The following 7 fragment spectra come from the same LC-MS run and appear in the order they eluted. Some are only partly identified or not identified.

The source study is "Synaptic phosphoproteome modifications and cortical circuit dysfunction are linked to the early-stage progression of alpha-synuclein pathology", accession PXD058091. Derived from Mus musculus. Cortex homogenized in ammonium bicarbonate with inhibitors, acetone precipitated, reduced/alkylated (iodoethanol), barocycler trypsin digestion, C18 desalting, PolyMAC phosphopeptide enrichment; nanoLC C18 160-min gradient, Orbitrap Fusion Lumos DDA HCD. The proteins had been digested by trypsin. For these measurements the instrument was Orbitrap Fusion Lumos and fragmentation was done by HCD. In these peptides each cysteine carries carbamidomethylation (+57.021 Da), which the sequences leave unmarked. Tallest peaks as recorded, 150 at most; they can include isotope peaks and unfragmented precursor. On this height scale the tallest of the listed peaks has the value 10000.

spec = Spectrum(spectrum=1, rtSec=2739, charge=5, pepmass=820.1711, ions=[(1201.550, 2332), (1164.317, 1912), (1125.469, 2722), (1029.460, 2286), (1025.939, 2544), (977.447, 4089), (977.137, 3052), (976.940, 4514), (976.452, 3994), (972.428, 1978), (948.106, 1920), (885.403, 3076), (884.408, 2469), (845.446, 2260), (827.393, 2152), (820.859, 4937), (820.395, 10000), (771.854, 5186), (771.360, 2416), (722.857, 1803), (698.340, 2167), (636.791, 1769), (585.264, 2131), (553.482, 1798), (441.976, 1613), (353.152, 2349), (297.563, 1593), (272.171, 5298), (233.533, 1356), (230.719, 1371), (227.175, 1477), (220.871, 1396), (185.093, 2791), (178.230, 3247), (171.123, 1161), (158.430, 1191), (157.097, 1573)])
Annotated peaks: y2 (272.171), y7 (845.446), b2 (185.093), b7 (585.264), b8 (698.340), b9 (827.393), y11-H3PO4 (1201.550), y12-H3PO4++ (636.791), y17-H3PO4++ (884.408), y19-H3PO4++ (976.452), a2 (157.097)
Top hit: SPGASGQLEASSPSQGSVEYKPSPSPVDAGDS(+79.97)DHEGHIPR (confidence 80%) or SPGASGQLEASSPSQGSVEYKPSPS(+79.97)PVDAGDSDHEGHIPR (confidence 10%)
These differ only in where the modification sits.
Taxon: Mus musculus

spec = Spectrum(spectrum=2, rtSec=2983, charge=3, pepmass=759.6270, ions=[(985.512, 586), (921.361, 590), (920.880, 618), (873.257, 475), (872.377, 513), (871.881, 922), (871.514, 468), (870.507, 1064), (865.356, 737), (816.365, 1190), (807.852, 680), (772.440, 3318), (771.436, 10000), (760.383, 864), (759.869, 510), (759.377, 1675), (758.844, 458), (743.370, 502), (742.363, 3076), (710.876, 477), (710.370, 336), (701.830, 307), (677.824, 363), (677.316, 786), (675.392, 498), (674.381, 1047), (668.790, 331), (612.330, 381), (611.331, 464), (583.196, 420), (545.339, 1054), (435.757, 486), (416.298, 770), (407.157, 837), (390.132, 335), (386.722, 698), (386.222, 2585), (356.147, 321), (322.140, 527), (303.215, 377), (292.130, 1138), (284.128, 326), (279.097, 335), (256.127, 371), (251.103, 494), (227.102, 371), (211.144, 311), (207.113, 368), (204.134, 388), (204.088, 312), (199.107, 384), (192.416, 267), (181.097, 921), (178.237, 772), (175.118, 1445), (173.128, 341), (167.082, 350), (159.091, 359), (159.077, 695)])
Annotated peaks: y1 (175.118), y2 (303.215), y3 (416.298), y4 (545.339), y5 (674.381), y6 (771.436), y6++ (386.222), y7 (870.507), y7++ (435.757), b2 (159.077), b3 (322.140), y11-H3PO4++ (668.790), y14-H3PO4++ (865.356), internal PE-CO (199.107), internal PE (227.102), internal DY-CO (251.103), internal DY (279.097), internal YQ (292.130), internal PEE (356.147), internal YQD (407.157), y6++ iso1 (386.722), y6 iso1 (772.440), y7 iso1 (871.514)
Top hit: SAYQDYDS(+79.97)DS(+79.97)DVPEELKR (confidence 85%) or SAYQDY(+79.97)DS(+79.97)DSDVPEELKR (confidence 10%) or SAYQDY(+79.97)DSDS(+79.97)DVPEELKR (confidence 5%)
These differ only in where the modification sits.
Bonds covered: 9 of 17 | Taxon: Mus musculus

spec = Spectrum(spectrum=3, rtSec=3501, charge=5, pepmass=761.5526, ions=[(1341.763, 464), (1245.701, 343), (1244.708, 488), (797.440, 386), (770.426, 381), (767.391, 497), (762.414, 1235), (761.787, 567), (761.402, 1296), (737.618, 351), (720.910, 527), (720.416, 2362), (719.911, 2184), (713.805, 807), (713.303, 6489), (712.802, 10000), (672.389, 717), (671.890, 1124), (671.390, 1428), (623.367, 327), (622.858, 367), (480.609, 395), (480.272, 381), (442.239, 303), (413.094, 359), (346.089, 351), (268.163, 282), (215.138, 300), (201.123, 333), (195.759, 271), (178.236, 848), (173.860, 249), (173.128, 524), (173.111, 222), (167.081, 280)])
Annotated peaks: y11 (1244.708), y11++ (622.858), y12 (1341.763), y12++ (671.390), y13++ (719.911), y13+++ (480.272), b2 (201.123), y15-NH3++ (797.440), b8-H3PO4 (767.391), a2 (173.128), internal PAV (268.163), internal DDD (346.089), y13+++ iso1 (480.609), y12++ iso1 (671.890), y12++ iso2 (672.389), y13++ iso1 (720.416), y11 iso1 (1245.701)
Top hit: TVSET(+79.97)PAVPPVSEDEDDDDDATPPPVIAPRPEHTK (confidence 35%) or TVS(+79.97)ETPAVPPVSEDEDDDDDATPPPVIAPRPEHTK (confidence 15%) or TVSETPAVPPVS(+79.97)EDEDDDDDATPPPVIAPRPEHTK (confidence 5%)
These differ only in where the modification sits.

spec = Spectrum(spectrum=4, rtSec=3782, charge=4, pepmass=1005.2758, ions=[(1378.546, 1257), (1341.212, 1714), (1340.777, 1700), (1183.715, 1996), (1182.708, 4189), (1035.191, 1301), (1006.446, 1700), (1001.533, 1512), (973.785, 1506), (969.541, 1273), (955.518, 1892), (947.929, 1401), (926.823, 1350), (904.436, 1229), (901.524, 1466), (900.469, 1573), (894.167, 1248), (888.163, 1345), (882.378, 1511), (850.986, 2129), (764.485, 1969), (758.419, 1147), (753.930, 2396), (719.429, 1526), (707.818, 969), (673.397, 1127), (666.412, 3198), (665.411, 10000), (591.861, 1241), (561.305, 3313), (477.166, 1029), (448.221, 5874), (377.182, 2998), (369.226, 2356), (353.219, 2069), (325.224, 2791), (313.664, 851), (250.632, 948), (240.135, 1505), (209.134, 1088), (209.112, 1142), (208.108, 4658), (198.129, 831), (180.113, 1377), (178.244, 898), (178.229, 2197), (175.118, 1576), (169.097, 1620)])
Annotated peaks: y1 (175.118), y3 (369.226), y6 (665.411), y7 (764.485), y8 (901.524), y11 (1182.708), y11++ (591.861), y13 (1340.777), y14++ (719.429), y15-H3PO4++ (753.930), y17-H3PO4++ (850.986), y18-NH3++ (955.518), b2-H2O (208.108), b4-NH3 (377.182), b5-NH3 (448.221), b6-NH3 (561.305), b7-H2O (673.397), internal PA (169.097), internal PAA (240.135), internal PVK (325.224), internal PAAL (353.219), b2-H2O iso1 (209.112), y6 iso1 (666.412), y11 iso1 (1183.715)
Top hit: QPPAALIKPASS(+79.97)PPSQSASPVKPPS(+79.97)PGTPALHVPAKPPR (confidence 40%) or QPPAALIKPASSPPSQSAS(+79.97)PVKPPS(+79.97)PGTPALHVPAKPPR (confidence 25%) or QPPAALIKPAS(+79.97)SPPSQSASPVKPPS(+79.97)PGTPALHVPAKPPR (confidence 10%) or QPPAALIKPASSPPSQS(+79.97)ASPVKPPS(+79.97)PGTPALHVPAKPPR (confidence 5%)
These differ only in where the modification sits.

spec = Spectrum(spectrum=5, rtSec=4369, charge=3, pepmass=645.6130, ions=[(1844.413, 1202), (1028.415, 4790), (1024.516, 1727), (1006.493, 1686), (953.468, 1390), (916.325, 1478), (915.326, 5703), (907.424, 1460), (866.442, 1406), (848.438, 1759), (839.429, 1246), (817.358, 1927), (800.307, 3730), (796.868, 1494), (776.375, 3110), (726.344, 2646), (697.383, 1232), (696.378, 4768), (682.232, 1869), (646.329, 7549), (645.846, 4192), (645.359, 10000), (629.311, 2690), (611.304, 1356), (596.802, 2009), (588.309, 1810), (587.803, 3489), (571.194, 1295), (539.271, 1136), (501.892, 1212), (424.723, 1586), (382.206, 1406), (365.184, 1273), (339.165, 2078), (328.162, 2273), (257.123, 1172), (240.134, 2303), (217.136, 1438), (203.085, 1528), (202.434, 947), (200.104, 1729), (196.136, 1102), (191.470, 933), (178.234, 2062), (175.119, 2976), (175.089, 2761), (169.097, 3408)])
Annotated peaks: y4 (571.194), y6 (800.307), y7 (915.326), y8 (1028.415), b2 (203.085), b6 (629.311), b7 (776.375), b8 (907.424), y5-NH3 (682.232), y7-H3PO4 (817.358), b6-H2O (611.304), a2 (175.089), internal AQQ (328.162), y7 iso1 (916.325)
Top hit: AMAQQVFMLDTQCS(+79.97)PK (confidence 90%)
Bonds covered: 7 of 15 | Taxon: Mus musculus

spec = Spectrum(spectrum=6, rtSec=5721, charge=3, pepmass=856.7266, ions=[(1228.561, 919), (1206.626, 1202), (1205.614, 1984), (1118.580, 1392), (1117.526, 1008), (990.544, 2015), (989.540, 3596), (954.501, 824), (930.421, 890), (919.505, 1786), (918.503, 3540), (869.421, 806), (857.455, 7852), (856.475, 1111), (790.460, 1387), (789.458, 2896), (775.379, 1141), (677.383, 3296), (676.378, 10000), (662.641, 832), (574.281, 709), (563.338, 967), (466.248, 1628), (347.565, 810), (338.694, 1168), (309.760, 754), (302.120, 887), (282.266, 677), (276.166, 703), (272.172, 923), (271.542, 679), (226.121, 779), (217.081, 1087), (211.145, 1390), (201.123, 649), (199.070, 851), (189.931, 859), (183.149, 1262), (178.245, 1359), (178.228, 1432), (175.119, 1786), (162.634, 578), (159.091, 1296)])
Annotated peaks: y1 (175.119), y6 (676.378), y6++ (338.694), y7 (789.458), y8 (918.503), y9 (989.540), y10 (1118.580), y11 (1205.614), b2 (201.123), internal LP-CO (183.149), internal ES-H2O (199.070), internal LP (211.145), internal ES (217.081), y6 iso1 (677.383), y7 iso1 (790.460), y8 iso1 (919.505), y9 iso1 (990.544), y11 iso1 (1206.626)
Top hit: LSYAS(+79.97)AESLETMSEAELPLGFSR (confidence 30%) or LSYASAES(+79.97)LETMSEAELPLGFSR (confidence 25%) or LSYASAESLET(+79.97)MSEAELPLGFSR (confidence 15%) or LSY(+79.97)ASAESLETMSEAELPLGFSR (confidence 10%)
These differ only in where the modification sits.
Taxon: Mus musculus

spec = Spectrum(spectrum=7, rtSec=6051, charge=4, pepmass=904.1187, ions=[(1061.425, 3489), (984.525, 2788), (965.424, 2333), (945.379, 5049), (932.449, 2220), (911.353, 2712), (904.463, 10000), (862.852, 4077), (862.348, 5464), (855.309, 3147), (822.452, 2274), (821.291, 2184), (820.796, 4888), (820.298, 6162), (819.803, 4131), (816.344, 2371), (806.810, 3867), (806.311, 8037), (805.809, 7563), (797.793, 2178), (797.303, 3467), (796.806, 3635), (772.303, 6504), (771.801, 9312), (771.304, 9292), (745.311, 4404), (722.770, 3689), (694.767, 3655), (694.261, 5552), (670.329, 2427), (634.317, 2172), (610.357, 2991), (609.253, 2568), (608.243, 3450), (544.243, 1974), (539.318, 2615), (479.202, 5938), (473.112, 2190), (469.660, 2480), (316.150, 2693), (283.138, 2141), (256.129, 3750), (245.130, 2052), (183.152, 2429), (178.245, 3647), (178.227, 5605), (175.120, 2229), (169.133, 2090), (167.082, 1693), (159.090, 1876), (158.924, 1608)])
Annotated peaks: y1 (175.120), y4 (479.202), y5 (608.243), y6 (745.311), y7 (816.344), y8 (945.379), y14++ (820.298), y12-H3PO4++ (694.261), y13-H3PO4++ (722.770), y14-H3PO4++ (771.304), y16-H3PO4++ (911.353), b3-H2O (256.129), b7-H2O (670.329), internal ML (245.130), internal SDL (316.150), y12-H3PO4++ iso1 (694.767), y14-H3PO4++ iso1 (771.801), y14-H3PO4++ iso2 (772.303), y14++ iso1 (820.796), y14++ iso2 (821.291)
Top hit: SSVSDLVNSLTSEMLMLS(+79.97)PGS(+79.97)EEDEAHEGCSR (confidence 70%) or SS(+79.97)VSDLVNSLTSEMLMLSPGS(+79.97)EEDEAHEGCSR (confidence 5%)
These differ only in where the modification sits.